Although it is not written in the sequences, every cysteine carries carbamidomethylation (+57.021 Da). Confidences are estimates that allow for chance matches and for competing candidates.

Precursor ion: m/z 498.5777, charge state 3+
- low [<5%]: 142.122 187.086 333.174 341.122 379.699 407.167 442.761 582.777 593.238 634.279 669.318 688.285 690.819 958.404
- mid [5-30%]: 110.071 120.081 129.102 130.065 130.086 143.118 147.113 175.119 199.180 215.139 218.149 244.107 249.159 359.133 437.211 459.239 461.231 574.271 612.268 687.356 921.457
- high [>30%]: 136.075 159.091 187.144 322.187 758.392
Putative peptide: TLDGWYALHDFR
Assignment confidence: 99%
PTMs: none
Monoisotopic mass: 1492.7099 Da
Intensity explained: 77%
Residues the ladder does not order: T1-L2, G4-W5
Peak labels:
187.144 a2
322.187 y2
159.091 Imm-W
136.075 Imm-Y
758.392 y6
921.457 y7
574.271 y4
687.356 y5
359.133 internal-DGW
215.139 b2
175.119 y1
437.211 y3
120.081 Imm-F
461.231 y7(2+)
244.107 internal-GW
110.071 Imm-H
407.167 internal-GWY
379.699 y6(2+)
582.777 y9(2+)

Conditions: Taxonomy: Bacillus atrophaeus ATCC 9372. Recorded for this sample: strain: ATCC 9372; material: spores; extract: SDS-PAGE single band, trypsin digest. The enzyme used for digestion was trypsin. Recorded on Q Exactive HF.